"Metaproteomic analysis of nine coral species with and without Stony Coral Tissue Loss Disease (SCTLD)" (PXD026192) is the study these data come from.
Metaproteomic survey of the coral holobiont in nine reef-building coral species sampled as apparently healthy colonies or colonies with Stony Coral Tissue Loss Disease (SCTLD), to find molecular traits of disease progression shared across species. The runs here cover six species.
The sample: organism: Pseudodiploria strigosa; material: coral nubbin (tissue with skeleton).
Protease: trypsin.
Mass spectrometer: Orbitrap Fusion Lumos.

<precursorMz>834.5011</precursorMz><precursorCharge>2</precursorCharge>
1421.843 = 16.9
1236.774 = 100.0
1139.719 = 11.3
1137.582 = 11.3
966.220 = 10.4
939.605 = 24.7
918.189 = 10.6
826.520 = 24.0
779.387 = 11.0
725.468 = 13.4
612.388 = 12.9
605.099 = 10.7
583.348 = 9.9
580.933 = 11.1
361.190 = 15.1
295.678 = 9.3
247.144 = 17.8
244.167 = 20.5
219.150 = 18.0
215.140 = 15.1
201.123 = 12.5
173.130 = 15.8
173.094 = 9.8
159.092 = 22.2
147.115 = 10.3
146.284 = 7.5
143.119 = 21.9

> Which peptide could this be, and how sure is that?
1) FVNAPTVITLVGLPAR | 0.99

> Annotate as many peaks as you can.
612.388 y(6); 725.468 y(7); 826.520 y(8); 939.605 y(9); 1139.719 y(11); 1236.774 y(12); 1421.843 y(14); 247.144 b(2); 361.190 b(3); 219.150 a(2); 173.130 internal TV-CO; 201.123 internal TV; 215.140 internal IT